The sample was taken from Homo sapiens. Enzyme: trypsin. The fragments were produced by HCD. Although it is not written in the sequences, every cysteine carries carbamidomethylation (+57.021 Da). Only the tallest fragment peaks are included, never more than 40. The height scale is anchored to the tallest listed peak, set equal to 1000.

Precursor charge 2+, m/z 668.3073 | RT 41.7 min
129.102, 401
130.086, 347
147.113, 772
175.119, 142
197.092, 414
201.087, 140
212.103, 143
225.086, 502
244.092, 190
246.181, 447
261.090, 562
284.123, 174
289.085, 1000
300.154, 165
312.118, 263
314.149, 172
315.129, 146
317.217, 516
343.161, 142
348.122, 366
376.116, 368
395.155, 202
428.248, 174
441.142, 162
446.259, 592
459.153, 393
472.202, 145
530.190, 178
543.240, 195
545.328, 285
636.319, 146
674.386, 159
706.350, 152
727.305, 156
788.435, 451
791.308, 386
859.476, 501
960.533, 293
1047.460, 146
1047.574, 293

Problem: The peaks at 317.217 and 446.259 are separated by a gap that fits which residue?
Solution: They sit 129.042 apart, and that matches glutamate (E) (residue mass 129.043).

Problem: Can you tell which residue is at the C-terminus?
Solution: K, that is, lysine.

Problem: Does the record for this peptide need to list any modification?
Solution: Yes. Modification list: acetylation on the N-terminus.

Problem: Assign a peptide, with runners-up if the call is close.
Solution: [Acetyl]-MDSTANEVEAVK
P(correct): 0.99

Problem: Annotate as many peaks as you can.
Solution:
m/z 289.085: b2
m/z 147.113: y1
m/z 446.259: y4
m/z 261.090: a2
m/z 317.217: y3
m/z 246.181: y2
m/z 129.102: y1-H2O
m/z 459.153: b4-H2O
m/z 376.116: b3
m/z 348.122: a3
m/z 130.086: y1-NH3
m/z 545.328: y5
m/z 244.092: internal-NE
m/z 530.190: b5-H2O
m/z 428.248: y4-H2O
m/z 300.154: internal-VEA
m/z 315.129: internal-ANE
m/z 472.202: internal-NEVE
m/z 343.161: internal-NEV
m/z 201.087: internal-EA